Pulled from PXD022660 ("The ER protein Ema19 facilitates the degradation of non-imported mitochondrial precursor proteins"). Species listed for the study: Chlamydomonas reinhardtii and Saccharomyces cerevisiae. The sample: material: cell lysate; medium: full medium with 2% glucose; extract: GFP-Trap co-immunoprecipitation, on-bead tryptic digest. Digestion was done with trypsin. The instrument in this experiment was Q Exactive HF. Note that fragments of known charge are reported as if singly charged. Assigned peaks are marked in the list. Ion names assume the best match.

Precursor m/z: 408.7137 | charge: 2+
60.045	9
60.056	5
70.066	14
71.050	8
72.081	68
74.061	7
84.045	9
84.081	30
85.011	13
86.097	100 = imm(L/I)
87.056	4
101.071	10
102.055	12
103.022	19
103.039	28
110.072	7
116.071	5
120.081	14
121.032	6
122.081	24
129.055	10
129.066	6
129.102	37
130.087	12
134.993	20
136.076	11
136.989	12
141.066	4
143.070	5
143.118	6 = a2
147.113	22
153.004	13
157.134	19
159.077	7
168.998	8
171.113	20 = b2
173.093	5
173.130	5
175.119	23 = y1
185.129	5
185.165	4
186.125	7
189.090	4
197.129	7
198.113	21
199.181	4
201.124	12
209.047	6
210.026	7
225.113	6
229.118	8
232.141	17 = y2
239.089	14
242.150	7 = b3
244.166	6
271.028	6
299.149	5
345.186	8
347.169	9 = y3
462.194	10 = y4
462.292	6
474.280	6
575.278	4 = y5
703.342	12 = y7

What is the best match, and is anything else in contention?
LGAIDDGR
Est. probability: 99%